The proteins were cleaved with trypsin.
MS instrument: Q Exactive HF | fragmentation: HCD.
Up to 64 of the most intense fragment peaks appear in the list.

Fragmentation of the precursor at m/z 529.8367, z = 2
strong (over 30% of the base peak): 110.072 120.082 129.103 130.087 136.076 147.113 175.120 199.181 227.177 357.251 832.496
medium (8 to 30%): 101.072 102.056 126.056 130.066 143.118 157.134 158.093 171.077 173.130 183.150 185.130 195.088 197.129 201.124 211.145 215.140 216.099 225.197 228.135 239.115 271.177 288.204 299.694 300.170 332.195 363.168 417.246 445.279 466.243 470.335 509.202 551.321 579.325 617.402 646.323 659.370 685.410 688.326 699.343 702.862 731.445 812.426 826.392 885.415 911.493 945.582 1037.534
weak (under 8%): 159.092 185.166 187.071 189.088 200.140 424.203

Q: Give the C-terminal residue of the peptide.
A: K, that is, lysine.

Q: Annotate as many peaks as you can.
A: 199.181: a2 | 357.251: y3 | 120.082: imm. F | 832.496: y7 | 147.113: y1 | 227.177: b2 | 129.103: y1-H2O | 130.087: y1-NH3 | 363.168: int(TNF) | 731.445: y6 | 617.402: y5 | 470.335: y4 | 945.582: y8

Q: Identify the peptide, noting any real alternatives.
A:
- LLTNFLPLK: 99%